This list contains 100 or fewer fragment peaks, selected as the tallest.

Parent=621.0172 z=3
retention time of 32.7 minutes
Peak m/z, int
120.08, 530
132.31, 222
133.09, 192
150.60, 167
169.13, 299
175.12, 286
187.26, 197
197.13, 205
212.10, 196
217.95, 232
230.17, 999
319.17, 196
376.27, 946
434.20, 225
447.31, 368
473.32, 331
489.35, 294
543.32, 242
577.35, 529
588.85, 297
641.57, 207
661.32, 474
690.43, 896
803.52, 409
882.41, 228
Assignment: (tmt)-FSLLLPSNVVQDSGR
ID confidence: 99%
Mods: a TMT 6/10/11-plex tag on the N-terminus
Formula: C80[13C]4H138N21[15N]O25
Precursor error: -0.6 ppm
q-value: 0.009
Neutral mass: 1860.030 Da
Residues the ladder does not order: F1-L3, P6-V9, V10-Q11, S13-G14
Matched peaks: immonium F = 120.08; y1+ = 175.12; intact tag = 230.17; y3+ = 319.17; y4+ = 434.20; b3+ = 577.35; y6+ = 661.32; b4+ = 690.43; b5+ = 803.52

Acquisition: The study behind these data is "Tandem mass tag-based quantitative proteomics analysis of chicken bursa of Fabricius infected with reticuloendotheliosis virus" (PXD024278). Material from Gallus gallus was analysed. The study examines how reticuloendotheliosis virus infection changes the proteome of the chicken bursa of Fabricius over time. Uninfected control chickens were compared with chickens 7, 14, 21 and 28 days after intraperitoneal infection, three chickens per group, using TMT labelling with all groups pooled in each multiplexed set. Conditions of this sample: strain: specific-pathogen-free chicken; material: bursa of Fabricius; fraction: 5. The protease here was trypsin. Instrument = Q Exactive Plus; fragmentation = HCD.